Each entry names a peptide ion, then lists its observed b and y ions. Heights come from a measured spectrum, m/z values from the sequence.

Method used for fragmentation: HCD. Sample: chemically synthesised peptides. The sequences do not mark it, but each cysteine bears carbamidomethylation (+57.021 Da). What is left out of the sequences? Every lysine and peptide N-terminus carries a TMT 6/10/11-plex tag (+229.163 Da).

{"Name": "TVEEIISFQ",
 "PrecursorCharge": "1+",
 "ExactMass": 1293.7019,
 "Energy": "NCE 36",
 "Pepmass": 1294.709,
 "ms2": [[688.371, 1000, "b4"], [801.456, 370, "b5"], [559.329, 320, "b3"], [331.218, 180, "b1"], [914.540, 130, "b6"], [430.286, 120, "b2"], [1001.572, 50, "b7"], [147.076, 20, "y1"], [294.145, 20, "y2"]]}

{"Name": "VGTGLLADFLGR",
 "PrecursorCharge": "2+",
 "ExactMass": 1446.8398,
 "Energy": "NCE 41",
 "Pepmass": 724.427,
 "ms2": [[492.293, 1000, "y4"], [956.561, 540, "b8"], [657.413, 460, "b5"], [175.119, 310, "y1"], [1119.616, 270, "y11"], [329.239, 220, "b1"], [544.329, 220, "b4"], [770.497, 190, "b6"], [386.260, 130, "b2"], [232.140, 100, "y2"], [487.308, 80, "b3"], [841.534, 80, "b7"], [607.320, 70, "y5"], [961.547, 70, "y9"], [1103.630, 70, "b9"], [345.224, 60, "y3"], [678.357, 60, "y6"], [791.441, 60, "y7"], [1062.594, 60, "y10"], [904.525, 40, "y8"], [1216.714, 20, "b10"], [560.311, 10, "y11 2+"]]}

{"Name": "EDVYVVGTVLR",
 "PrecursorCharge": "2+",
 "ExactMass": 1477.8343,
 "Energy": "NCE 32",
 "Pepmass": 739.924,
 "ms2": [[474.240, 1000, "b2"], [1005.609, 720, "y9"], [835.440, 650, "b5"], [175.119, 640, "y1"], [736.371, 460, "b4"], [1120.636, 410, "y10"], [906.541, 400, "y8"], [573.308, 310, "b3"], [359.213, 300, "b1"], [934.508, 300, "b6"], [1304.730, 200, "b10"], [545.341, 180, "y5"], [1092.578, 180, "b8"], [644.409, 170, "y6"], [743.477, 160, "y7"], [991.530, 160, "b7"], [1191.646, 80, "b9"], [288.203, 30, "y2"], [387.271, 30, "y3"]]}

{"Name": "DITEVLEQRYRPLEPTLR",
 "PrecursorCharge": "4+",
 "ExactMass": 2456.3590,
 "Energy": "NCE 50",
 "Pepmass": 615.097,
 "ms2": [[175.119, 1000, "y1"], [345.197, 910, "b1"], [688.371, 860, "b4"], [486.303, 630, "y4"], [458.281, 510, "b2"], [559.329, 500, "b3"], [825.483, 320, "y7"], [787.440, 250, "b5"], [900.524, 120, "b6"], [615.346, 110, "y5"], [288.203, 100, "y2"], [389.251, 80, "y3"], [690.379, 80, "b15 3+"], [728.430, 80, "y6"], [1029.567, 50, "b7"], [491.296, 40, "y8 2+"], [657.367, 30, "b9 2+"], [885.505, 30, "y14 2+"], [738.898, 20, "b10 2+"]]}

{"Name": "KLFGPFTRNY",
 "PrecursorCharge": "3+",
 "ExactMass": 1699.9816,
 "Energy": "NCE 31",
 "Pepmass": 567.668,
 "ms2": [[574.865, 1000, "b6 2+"], [854.416, 890, "y7"], [424.294, 820, "b3 2+"], [452.805, 820, "b4 2+"], [350.760, 610, "b2 2+"], [625.389, 530, "b7 2+"], [294.218, 500, "b1 2+"], [1001.484, 470, "y8"], [797.394, 410, "y6"], [1114.568, 260, "y9"], [182.081, 130, "y1"], [501.331, 110, "b5 2+"], [587.428, 100, "b1"], [296.124, 90, "y2"], [700.341, 90, "y5"], [703.440, 80, "b8 2+"], [399.201, 70, "y6 2+"], [847.581, 60, "b3"], [904.602, 60, "b4"], [700.512, 50, "b2"]]}

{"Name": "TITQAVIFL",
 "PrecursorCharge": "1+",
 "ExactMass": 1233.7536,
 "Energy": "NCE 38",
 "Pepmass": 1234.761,
 "ms2": [[744.445, 1000, "b5"], [673.408, 810, "b4"], [331.218, 480, "b1"], [843.514, 430, "b6"], [444.302, 370, "b2"], [545.350, 350, "b3"], [956.598, 80, "b7"], [279.170, 20, "y2"]]}

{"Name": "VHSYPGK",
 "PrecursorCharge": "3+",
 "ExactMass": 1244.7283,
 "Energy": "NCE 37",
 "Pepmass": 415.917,
 "ms2": [[530.350, 1000, "y3"], [433.297, 960, "y2"], [329.239, 550, "b1"], [265.679, 540, "y3 2+"], [466.298, 540, "b2"], [233.652, 520, "b2 2+"], [553.330, 450, "b3"], [376.276, 420, "y1"], [277.168, 340, "b3 2+"], [693.413, 40, "y4"], [716.393, 40, "b4"]]}